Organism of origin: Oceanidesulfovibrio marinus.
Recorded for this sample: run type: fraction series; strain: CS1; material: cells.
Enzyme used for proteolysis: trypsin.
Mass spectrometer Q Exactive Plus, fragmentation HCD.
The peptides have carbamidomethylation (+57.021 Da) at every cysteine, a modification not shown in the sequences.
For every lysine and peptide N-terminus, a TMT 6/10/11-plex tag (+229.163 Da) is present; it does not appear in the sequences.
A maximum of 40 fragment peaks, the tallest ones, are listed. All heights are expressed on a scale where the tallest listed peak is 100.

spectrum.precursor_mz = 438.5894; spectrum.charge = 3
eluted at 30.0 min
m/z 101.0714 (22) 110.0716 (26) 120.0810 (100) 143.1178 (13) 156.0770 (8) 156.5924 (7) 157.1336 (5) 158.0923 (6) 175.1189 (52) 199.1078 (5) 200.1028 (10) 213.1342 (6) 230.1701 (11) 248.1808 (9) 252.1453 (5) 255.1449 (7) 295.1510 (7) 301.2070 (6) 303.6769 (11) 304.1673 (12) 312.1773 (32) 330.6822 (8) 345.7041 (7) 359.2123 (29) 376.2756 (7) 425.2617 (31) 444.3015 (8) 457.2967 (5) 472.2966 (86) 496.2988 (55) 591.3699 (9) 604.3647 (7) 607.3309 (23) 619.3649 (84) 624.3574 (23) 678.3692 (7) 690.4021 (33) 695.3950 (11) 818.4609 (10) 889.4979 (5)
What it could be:
* ELFAQAIHR - confident, 99%
Explained intensity: 87%
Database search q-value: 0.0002
Precursor neutral mass: 1312.746 Da
Interpreted peaks:
y1: 175.1189
y2: 312.1773
y2^2: 156.5924
y3: 425.2617
y3^2: 213.1342
y4: 496.2988
y5: 624.3574
y6: 695.3950
b1: 359.2123
b2: 472.2966
b3: 619.3649
b4: 690.4021
b5: 818.4609
b6: 889.4979
y1-17: 158.0923
y2-17: 295.1510
y5-17: 607.3309
y5-17^2: 304.1673
y6-17: 678.3692
a2: 444.3015
a3: 591.3699
internal-AQ: 200.1028
immonium Q: 101.0714
immonium H: 110.0716
immonium F: 120.0810
tag ion: 230.1701